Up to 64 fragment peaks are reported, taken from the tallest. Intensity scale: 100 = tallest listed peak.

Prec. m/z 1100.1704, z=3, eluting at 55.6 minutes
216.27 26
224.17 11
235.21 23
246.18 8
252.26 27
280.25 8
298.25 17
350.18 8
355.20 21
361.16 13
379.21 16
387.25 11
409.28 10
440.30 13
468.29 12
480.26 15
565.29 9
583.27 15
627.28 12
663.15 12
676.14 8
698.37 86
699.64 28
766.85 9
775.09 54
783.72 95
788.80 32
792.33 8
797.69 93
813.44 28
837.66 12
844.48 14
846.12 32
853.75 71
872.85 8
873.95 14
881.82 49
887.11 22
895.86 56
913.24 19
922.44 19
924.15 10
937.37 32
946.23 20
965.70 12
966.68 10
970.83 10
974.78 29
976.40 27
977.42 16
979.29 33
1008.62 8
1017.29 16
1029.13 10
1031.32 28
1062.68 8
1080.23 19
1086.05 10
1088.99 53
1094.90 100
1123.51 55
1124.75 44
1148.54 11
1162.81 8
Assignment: NTYWDDRYLDNHPVTGIDFYDAFAYAR
Estimated confidence: 0.99
Next best: -
Monoisotopic mass: 3297.4792 Da; Precursor error: +3.1 ppm; Matched intensity: 51%; Backbone bonds with an ion: 20 of 26; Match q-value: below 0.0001; Protein match: Uncharacterized protein YfmG (yfmG, O34722); Protein's organism: Bacillus subtilis; Observed mass: 3297.489 Da; Stretches of unproven order: N1-Y3, D6-R7, Y8-D10, A26-R27
Fragment assignments:
216.27 26 none
224.17 11 none
235.21 23 none
246.18 8 y2
252.26 27 none
280.25 8 none
298.25 17 none
350.18 8 none
355.20 21 none
361.16 13 b3-H2O
379.21 16 b3
387.25 11 none
409.28 10 y3
440.30 13 none
468.29 12 none
480.26 15 y4
565.29 9 b4
583.27 15 none
627.28 12 y5
663.15 12 none
676.14 8 y11++
698.37 86 y6
699.64 28 none
766.85 9 none
775.09 54 b19+++
783.72 95 y20+++
788.80 32 none
792.33 8 none
797.69 93 b12++
813.44 28 y7
837.66 12 none
844.48 14 none
846.12 32 b13++
853.75 71 y15++
872.85 8 none
873.95 14 y22+++
881.82 49 none
887.11 22 none
895.86 56 b14++
913.24 19 none
922.44 19 y16++
924.15 10 none
937.37 32 none
946.23 20 b15++
965.70 12 none
966.68 10 none
970.83 10 none
974.78 29 none
976.40 27 y8
977.42 16 y8 isotope
979.29 33 y17++
1008.62 8 none
1017.29 16 none
1029.13 10 none
1031.32 28 b17++
1062.68 8 none
1080.23 19 none
1086.05 10 none
1088.99 53 none
1094.90 100 none
1123.51 55 y9
1124.75 44 none
1148.54 11 none
1162.81 8 none

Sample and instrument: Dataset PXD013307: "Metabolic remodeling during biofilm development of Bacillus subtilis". Sample: Bacillus subtilis subsp. subtilis NCIB 3610 = ATCC 6051 = DSM 10. Conditions of this sample: strain: NCIB 3610; material: pellicle biofilm cells; time: 28 h. The sample was digested using trypsin. Note that fragmentation was by HCD. Expect fragment mass errors of up to 0.5 m/z.